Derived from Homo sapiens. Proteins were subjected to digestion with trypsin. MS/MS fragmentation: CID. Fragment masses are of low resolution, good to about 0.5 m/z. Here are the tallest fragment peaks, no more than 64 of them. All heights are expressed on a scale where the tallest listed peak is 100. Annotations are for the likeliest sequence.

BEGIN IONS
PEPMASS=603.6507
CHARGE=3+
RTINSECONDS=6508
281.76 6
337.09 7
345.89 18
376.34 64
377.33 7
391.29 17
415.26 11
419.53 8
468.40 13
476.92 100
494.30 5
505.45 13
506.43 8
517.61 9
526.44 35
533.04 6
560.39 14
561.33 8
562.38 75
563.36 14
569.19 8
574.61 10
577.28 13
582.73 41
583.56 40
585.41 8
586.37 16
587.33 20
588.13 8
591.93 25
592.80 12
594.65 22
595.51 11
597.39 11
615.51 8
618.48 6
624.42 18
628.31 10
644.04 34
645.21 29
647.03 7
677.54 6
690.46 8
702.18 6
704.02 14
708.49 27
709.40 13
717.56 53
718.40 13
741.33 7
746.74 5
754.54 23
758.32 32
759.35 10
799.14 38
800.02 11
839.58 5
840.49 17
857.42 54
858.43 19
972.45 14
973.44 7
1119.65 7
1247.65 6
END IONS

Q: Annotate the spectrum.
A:
ion	m/z
y1 +K[TMT6plex]	376.34
y2 +W	562.38
y2^2+	281.76
y3 +Q	690.46
y3^2+	345.89
y5^2+ +DF	476.92
y6^2+ +V	526.44
y7^2+ +L	582.73
y8^2+ +Q	647.03
y9^2+ +N	704.02
y10^2+ +T	754.54
b7	758.32
b8 +V	857.42
b9 +D	972.45
b10 +F	1119.65
b10^2+	560.39
b11 +Q	1247.65
b11^2+	624.42
b12^2+ +W	717.56
b7-17	741.33
b11-18^2+	615.51
b12-18^2+	708.49
y1 isotope	377.33
y2 isotope	563.36
b7 isotope	759.35
b8 isotope	858.43
b9 isotope	973.44

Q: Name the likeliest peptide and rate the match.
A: SDVTNQLVDFQWK[TMT6plex] - 99%

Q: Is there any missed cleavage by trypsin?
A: Count: 0.